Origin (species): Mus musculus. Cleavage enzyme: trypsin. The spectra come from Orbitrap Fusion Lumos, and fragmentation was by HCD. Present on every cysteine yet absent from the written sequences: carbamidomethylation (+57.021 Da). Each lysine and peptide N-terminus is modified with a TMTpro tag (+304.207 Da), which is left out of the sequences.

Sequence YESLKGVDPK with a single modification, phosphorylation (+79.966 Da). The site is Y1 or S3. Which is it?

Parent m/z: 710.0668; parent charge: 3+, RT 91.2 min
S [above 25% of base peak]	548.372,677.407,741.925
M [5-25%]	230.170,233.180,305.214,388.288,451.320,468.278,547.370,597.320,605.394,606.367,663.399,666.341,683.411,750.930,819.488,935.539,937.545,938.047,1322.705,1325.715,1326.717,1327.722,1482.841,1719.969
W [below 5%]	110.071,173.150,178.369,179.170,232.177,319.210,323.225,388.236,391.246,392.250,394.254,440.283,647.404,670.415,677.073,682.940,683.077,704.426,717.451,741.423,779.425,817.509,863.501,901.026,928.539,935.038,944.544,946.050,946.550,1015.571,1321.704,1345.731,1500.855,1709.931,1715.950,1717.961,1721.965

When tested against b1 at 468.278 and b2 at 597.320, the placement at S3 holds and the placement at Y1 does not. YES(ph)LKGVDPK, with S3 as the site.

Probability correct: 0.99
Marked peaks: 305.214 [intact tag], 440.283 [a1], 451.320 [y1], 468.278 [b1], 548.372 [y2], 597.320 [b2], 606.367 [b5-H3PO4^2], 663.399 [y3], 666.341 [b3-H3PO4], 677.407 [p-H3PO4^3], 682.940 [y7^2], 704.426 [int KGVD], 717.451 [y8-H3PO4^2], 741.925 [b8-H3PO4^2], 779.425 [b4-H3PO4], 819.488 [y5], 1482.841 [b8-H3PO4]